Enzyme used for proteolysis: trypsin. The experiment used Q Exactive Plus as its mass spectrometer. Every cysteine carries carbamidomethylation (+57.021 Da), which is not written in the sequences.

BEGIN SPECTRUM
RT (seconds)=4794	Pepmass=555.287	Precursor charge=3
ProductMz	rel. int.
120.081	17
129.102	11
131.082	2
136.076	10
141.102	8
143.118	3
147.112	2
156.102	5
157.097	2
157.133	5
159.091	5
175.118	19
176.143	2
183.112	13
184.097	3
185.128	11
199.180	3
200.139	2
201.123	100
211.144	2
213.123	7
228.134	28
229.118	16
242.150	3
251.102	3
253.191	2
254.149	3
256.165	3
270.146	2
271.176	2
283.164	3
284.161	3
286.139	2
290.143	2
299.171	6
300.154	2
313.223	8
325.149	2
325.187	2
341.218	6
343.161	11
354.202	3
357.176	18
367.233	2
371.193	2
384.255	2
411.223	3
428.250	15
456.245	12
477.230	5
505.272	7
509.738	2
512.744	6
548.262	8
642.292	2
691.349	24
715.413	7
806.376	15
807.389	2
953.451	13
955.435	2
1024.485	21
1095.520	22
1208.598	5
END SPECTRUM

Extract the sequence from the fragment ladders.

The precursor has m/z 555.287 and charge 3+, which gives a neutral mass of 1662.839 Da.

y series, read from the C-terminus, starting from water plus a proton (19.018):
y1 175.118: +156.100 = R
y2 290.143: +115.025 = D
y4 505.272: +215.129 = a gap (could be K + S, in either order)
y5 691.349: +186.077 = W
y6 806.376: +115.027 = D
y7 953.451: +147.075 = F
y8 1024.485: +71.034 = A
y9 1095.520: +71.035 = A
y10 1208.598: +113.078 = L/I
Step from the last y ion to MH+: 455.25 = a gap, left open

b ions: N-terminus first, starting mass one proton (1.007):
b2 229.118: +228.111 = a gap (could be D + L/I, or E + V, or M + P, in either order)
b3 286.139: +57.021 = G
b4 343.161: +57.022 = G
b5 456.245: +113.084 = L/I

That gives (228.111 Da)GGLLAAFDW(215.129 Da)DR; these steps do not settle the rest. Any L could be I.

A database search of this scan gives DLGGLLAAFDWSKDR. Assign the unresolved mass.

DL weighs 228.111, for the gap of 228.111.
SK weighs 215.127, for the gap of 215.129.
The whole peptide comes to 1662.837 Da, against 1662.839 measured.

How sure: very high
Matched peaks: 120.081 = imm. F, 157.133 = LA-CO internal, 159.091 = imm. W, 175.118 = y(1), 185.128 = LA internal, 201.123 = a(2), 228.134 = LGG internal, 229.118 = b(2), 256.165 = LAA internal, 286.139 = b(3), 290.143 = y(2), 325.149 = b(4)-H2O, 341.218 = LGGL internal, 343.161 = b(4), 428.250 = a(5), 456.245 = b(5), 477.230 = y(7)^2+, 505.272 = y(4), 512.744 = y(8)^2+, 548.262 = y(9)^2+, 691.349 = y(5), 806.376 = y(6), 953.451 = y(7), 1024.485 = y(8), 1095.520 = y(9), 1208.598 = y(10)